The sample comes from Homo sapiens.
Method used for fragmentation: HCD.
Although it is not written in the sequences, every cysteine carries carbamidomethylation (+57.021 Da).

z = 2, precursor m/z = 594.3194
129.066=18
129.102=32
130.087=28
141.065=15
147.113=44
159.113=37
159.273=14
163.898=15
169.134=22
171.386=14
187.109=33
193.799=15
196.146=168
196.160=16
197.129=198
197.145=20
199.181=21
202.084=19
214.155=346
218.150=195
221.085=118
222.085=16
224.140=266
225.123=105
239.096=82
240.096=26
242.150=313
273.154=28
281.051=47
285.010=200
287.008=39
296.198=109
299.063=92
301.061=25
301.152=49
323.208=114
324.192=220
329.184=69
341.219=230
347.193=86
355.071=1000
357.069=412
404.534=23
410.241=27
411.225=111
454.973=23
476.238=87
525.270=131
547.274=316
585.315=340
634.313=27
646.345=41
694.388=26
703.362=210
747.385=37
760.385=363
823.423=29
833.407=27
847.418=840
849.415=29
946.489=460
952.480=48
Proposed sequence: QLVSGGVAEEAK
Match confidence: 0.99
Not ruled out: n/a
Molecular formula: C50H86N14O19; Theoretical neutral mass: 1186.6194 Da; Mass error: +4.1 ppm; Explained intensity: 64%; Cleavages seen: 10 of 11; Protein: 2-iminobutanoate/2-iminopropanoate deaminase (RIDA, P52758); Taxon: Homo sapiens; Residues whose order the peaks leave open: Q1-L2
Ion assignments:
147.113  y1
218.150  y2
347.193  y3
476.238  y4
547.274  y5
646.345  y6
703.362  y7
760.385  y8
847.418  y9
946.489  y10
242.150  b2
341.219  b3
129.102  y1-18
130.087  y1-17
329.184  y3-18
224.140  b2-18
225.123  b2-17
323.208  b3-18
324.192  b3-17
410.241  b4-18
411.225  b4-17
525.270  b6-17
694.388  b8-18
952.480  b10-18
214.155  a2
585.315  precursor-18(2+)
159.113  int(VS-28)
187.109  int(VS)
202.084  int(SGG)
301.152  int(VSGG)